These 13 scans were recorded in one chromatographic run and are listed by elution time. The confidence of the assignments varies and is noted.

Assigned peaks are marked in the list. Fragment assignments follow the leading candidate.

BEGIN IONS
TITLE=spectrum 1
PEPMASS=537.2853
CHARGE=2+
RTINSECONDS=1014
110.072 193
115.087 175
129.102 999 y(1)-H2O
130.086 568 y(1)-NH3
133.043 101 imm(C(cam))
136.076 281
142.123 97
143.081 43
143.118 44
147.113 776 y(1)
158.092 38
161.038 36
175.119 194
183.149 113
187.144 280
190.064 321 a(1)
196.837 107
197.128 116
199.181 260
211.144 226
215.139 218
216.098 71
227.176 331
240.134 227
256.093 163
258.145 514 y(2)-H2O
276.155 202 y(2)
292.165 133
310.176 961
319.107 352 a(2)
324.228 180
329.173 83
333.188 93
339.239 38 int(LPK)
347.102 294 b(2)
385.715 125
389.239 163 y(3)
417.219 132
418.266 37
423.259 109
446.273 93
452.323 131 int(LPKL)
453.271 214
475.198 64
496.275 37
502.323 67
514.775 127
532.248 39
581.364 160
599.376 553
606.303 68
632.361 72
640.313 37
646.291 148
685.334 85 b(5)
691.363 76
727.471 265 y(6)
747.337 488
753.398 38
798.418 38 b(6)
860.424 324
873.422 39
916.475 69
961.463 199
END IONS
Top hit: (cam)-C(cam)ELPKLEK
How sure: very low, 35%
Close rivals: C(cam)E(cam)LPKLEK [very low, 15%]
The fragments leave the site open.

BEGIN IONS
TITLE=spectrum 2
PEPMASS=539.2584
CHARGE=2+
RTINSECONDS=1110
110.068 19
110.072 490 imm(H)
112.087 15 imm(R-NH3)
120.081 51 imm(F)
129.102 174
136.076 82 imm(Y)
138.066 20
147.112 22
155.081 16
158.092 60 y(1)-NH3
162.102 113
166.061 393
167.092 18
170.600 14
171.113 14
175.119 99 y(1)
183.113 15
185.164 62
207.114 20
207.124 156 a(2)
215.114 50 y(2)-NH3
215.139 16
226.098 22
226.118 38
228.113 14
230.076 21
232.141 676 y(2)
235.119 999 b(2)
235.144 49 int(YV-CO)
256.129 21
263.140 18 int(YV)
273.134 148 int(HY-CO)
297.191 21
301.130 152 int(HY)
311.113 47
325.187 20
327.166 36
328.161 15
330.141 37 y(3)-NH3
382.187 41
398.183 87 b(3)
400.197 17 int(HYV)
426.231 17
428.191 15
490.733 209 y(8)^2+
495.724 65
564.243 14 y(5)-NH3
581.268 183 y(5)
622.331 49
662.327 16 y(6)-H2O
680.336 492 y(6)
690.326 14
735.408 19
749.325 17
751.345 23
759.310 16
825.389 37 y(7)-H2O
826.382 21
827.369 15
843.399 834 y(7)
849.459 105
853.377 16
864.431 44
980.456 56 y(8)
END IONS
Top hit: PHYVSFDGR
How sure: very high, 99%
Calculated monoisotopic mass: 1076.5039 Da; Cleavages seen: 6 of 8; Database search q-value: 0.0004; From protein: IgGFc-binding protein (FCGBP, Q9Y6R7)

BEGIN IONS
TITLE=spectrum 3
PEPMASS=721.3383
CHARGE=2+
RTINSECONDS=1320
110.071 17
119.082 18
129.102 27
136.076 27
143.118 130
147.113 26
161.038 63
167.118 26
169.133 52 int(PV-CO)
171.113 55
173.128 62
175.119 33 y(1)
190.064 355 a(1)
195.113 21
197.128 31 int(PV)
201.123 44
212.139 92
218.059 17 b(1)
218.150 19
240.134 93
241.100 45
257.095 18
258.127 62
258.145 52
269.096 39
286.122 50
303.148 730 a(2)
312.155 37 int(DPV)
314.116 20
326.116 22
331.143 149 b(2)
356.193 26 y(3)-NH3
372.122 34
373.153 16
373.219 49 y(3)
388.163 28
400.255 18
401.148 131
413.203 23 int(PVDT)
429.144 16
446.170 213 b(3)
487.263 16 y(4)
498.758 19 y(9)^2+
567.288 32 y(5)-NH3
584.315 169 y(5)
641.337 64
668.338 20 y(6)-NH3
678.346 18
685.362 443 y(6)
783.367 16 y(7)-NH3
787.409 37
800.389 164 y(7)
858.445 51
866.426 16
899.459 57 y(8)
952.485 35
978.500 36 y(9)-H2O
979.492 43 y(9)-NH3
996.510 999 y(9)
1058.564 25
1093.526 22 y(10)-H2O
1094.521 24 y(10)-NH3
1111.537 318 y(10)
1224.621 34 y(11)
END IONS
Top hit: (cam)-C(cam)LDPVDTPNPTR
How sure: moderate, 75%

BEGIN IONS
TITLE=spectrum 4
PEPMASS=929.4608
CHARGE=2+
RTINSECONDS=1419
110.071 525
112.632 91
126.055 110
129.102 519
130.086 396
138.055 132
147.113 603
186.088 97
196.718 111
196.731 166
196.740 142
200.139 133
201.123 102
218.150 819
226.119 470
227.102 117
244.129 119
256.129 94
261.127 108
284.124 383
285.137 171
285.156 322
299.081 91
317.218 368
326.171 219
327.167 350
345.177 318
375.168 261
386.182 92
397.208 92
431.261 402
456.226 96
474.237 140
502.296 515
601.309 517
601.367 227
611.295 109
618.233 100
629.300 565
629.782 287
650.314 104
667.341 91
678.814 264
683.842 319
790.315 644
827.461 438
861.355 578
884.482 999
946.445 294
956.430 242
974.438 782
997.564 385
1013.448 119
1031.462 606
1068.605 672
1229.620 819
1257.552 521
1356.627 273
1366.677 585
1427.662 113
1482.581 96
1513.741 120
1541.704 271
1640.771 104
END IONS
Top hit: none found

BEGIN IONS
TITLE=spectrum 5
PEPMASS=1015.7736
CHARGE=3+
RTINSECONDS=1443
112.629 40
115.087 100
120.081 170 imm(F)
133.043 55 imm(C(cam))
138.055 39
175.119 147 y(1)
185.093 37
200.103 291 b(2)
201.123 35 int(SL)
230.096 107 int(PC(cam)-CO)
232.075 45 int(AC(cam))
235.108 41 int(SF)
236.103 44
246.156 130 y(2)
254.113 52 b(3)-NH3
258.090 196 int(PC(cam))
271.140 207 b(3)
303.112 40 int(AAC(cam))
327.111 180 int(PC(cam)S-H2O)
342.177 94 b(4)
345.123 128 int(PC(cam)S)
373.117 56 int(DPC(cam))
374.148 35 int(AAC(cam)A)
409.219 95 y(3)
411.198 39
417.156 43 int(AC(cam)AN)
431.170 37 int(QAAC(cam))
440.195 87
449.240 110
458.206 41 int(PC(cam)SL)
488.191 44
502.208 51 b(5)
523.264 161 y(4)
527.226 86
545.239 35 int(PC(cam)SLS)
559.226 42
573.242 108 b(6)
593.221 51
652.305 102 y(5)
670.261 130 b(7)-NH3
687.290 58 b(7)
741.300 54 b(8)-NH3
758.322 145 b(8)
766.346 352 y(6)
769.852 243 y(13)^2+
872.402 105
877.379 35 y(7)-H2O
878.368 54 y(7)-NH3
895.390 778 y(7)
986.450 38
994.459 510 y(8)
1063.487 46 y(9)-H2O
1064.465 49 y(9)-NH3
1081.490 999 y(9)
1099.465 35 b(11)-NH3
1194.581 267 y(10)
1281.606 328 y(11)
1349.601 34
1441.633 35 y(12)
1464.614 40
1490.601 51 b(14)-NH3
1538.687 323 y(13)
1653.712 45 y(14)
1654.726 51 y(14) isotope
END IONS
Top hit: AQAAC(cam)ANARN(deam)SFEDPC(cam)SLSVENENYAR
How sure: moderate, 70%
Close rivals: AQAAC(cam)AN(deam)ARNSFEDPC(cam)SLSVENENYAR [very low, 20%]
From protein: Mucin-5B (MUC5B, Q9HC84)

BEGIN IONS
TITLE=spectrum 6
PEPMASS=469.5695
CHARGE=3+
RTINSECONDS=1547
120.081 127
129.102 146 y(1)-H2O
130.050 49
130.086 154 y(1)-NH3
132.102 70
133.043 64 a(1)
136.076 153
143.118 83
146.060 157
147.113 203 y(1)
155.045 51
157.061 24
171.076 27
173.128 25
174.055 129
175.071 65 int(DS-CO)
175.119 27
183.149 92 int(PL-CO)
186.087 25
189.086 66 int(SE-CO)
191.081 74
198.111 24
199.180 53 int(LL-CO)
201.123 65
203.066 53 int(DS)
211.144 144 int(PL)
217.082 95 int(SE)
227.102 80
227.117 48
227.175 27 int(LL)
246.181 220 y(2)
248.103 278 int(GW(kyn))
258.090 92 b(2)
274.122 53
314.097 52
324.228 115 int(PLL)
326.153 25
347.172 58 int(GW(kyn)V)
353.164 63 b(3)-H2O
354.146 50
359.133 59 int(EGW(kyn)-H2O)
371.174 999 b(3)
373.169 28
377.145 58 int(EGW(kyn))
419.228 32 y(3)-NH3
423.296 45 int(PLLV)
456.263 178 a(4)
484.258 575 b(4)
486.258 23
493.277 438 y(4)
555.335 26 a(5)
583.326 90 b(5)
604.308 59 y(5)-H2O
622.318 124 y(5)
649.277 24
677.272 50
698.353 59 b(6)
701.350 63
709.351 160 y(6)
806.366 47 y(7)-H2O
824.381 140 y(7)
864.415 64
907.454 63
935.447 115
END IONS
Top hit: C(cam)PLLVDSEGW(kyn)VK
How sure: high, 90%
Calculated monoisotopic mass: 1405.6912 Da; Cleavages seen: 9 of 11; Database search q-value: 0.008; From protein: Polymeric immunoglobulin receptor (PIGR, P01833)

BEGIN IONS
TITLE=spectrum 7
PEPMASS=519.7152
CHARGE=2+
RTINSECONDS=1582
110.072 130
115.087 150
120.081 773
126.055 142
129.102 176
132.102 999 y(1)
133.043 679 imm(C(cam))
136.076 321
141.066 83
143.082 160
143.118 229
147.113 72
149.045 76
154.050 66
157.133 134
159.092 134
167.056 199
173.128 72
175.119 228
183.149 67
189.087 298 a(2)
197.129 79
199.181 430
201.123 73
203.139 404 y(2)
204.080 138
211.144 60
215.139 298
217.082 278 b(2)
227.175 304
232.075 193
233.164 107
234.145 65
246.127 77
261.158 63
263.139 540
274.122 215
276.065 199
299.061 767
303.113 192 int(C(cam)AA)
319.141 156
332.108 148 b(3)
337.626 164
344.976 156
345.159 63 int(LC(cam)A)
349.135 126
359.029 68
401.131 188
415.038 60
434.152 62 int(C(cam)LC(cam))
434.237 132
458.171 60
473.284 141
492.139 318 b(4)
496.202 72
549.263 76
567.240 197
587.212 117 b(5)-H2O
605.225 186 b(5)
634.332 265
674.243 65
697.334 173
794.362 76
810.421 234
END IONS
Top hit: SEDC(cam)LC(cam)AAL
How sure: very high, 99%
Calculated monoisotopic mass: 1037.4158 Da; Cleavages seen: 6 of 8; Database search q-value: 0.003

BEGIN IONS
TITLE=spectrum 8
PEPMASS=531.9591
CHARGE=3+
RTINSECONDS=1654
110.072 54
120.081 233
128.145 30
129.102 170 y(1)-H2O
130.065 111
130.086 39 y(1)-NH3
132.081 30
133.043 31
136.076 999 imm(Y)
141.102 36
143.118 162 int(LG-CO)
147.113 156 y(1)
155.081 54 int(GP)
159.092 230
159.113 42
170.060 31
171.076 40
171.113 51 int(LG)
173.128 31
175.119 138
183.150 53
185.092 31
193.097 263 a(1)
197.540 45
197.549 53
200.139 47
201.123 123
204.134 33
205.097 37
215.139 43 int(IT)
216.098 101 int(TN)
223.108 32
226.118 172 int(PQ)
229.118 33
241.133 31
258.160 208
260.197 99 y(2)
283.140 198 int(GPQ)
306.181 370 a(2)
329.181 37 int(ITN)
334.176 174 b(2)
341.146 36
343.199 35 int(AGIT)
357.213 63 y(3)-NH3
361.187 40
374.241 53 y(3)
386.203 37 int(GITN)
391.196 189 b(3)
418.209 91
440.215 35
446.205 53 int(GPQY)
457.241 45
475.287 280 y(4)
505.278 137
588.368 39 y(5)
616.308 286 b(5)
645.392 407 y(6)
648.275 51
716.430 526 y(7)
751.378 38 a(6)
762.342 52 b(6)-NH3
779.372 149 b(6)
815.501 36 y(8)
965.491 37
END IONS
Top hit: (cam)-YLGPQYVAGITNLK
How sure: moderate, 75%

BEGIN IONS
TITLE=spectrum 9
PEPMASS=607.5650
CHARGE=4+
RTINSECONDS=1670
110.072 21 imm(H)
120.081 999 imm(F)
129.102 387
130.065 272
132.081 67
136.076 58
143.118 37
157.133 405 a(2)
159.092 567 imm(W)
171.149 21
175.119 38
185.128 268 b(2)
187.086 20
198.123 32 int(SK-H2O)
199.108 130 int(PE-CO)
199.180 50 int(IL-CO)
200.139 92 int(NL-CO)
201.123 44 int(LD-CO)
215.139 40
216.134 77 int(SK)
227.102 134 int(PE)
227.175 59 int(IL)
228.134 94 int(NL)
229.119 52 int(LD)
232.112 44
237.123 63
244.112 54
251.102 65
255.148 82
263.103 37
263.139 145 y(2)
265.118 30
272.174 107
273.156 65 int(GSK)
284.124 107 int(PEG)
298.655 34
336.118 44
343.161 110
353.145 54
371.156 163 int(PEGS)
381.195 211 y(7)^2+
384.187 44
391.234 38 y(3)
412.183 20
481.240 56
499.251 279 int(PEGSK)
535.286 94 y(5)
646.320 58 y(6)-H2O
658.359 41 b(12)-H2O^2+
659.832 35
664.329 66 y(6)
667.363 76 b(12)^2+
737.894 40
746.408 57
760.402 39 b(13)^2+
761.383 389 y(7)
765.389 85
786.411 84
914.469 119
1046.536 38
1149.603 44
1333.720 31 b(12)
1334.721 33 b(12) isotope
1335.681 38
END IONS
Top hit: AILDKLHNLNSNWFPEGSKPF
How sure: high, 90%
Calculated monoisotopic mass: 2426.2383 Da; Cleavages seen: 8 of 20; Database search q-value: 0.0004; From protein: Alpha-amylase 1A (AMY1A, P0DUB6)

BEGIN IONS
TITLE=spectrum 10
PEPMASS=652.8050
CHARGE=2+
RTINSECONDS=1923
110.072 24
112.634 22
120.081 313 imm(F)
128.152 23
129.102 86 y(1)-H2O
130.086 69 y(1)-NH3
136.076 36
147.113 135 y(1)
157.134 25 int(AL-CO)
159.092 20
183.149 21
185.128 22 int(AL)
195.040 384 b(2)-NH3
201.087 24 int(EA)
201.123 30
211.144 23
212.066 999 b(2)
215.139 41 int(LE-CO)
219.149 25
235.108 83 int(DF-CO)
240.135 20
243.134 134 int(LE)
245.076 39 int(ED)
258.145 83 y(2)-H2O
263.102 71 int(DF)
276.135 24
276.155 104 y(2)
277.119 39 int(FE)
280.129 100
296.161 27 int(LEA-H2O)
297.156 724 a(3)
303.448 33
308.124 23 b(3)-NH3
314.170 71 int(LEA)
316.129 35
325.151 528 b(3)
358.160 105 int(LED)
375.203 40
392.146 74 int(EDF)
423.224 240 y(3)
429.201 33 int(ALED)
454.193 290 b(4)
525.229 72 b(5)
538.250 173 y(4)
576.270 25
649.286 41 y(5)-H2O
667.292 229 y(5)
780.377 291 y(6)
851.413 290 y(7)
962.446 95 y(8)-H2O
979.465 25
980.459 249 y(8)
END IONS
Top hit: N(-nh3)NLEALEDFEK
How sure: very low, 35%
Close rivals: NN(-nh3)LEALEDFEK [very low, 35%]
The fragments leave the site open.

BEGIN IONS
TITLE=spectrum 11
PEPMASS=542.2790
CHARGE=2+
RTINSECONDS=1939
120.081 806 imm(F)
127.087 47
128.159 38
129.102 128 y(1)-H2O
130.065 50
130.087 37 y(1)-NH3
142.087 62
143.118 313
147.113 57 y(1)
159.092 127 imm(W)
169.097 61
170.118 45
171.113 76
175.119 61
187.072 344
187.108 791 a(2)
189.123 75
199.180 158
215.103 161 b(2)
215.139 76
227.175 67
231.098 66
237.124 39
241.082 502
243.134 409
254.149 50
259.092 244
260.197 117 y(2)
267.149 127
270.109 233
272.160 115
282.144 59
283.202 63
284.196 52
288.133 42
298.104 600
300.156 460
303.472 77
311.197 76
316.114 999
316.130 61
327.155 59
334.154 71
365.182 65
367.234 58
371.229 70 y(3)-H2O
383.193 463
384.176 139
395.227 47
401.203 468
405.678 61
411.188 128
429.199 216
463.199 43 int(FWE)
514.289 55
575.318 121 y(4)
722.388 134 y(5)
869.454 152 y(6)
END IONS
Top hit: DVFFWELK
How sure: high, 85%
Calculated monoisotopic mass: 1082.5437 Da; Cleavages seen: 5 of 7; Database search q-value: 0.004; From protein: ATP-binding cassette sub-family A member 13 (ABCA13, Q86UQ4)

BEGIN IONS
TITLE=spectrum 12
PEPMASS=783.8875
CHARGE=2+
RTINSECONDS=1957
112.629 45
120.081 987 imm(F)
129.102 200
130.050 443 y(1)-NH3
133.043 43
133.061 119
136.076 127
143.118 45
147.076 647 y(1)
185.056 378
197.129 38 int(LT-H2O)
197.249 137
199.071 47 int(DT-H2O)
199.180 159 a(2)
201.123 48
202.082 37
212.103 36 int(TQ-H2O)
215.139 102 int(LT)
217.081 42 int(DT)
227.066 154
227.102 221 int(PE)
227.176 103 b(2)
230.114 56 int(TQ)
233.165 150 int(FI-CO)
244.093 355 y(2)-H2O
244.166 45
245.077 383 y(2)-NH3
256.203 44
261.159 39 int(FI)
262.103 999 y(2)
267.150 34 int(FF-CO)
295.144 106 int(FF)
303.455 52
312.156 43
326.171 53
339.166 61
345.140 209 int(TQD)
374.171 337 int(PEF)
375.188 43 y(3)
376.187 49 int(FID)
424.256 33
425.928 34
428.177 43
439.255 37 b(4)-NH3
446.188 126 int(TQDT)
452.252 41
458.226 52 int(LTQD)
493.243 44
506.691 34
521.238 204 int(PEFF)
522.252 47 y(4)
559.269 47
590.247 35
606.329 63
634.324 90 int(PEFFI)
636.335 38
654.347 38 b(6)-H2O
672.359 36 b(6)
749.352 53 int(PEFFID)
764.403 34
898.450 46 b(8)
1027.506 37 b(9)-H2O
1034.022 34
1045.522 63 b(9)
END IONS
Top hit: ILTQDTPEFFIDQ
How sure: very high, 99%
Calculated monoisotopic mass: 1565.7613 Da; Cleavages seen: 7 of 12; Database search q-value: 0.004; From protein: BPI fold-containing family B member 1 (BPIFB1, Q8TDL5)

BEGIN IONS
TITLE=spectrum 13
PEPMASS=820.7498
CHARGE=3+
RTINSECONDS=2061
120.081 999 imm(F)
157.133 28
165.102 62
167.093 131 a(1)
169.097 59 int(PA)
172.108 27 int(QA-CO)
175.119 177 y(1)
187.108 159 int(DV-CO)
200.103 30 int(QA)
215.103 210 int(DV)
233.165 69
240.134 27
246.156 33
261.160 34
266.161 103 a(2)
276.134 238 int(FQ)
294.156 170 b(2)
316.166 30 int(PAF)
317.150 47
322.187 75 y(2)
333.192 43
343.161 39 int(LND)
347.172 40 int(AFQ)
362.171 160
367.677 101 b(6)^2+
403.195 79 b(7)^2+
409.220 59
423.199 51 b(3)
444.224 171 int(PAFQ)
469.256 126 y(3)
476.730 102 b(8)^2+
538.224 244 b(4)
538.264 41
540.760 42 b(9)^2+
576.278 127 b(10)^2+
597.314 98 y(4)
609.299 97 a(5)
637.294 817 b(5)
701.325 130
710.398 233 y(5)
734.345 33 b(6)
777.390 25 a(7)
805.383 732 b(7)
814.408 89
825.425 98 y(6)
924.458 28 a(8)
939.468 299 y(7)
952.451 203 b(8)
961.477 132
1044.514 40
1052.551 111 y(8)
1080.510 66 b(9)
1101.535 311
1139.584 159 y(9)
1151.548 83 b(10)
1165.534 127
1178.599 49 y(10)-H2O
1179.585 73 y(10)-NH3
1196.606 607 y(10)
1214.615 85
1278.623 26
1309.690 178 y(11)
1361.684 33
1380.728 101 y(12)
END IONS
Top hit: (cam)-HVEDVPAFQALGSLNDLQFFR
How sure: low, 40%
Close rivals: H(cam)VEDVPAFQALGSLNDLQFFR [very low, 30%]
The fragments leave the site open.

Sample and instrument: Organism(s): Homo sapiens. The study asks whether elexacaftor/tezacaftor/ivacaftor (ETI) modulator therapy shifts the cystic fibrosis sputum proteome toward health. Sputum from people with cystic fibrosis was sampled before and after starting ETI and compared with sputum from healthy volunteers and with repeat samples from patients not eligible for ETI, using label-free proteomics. The peptides come from proteins digested with trypsin. The measurements were made on Q Exactive HF.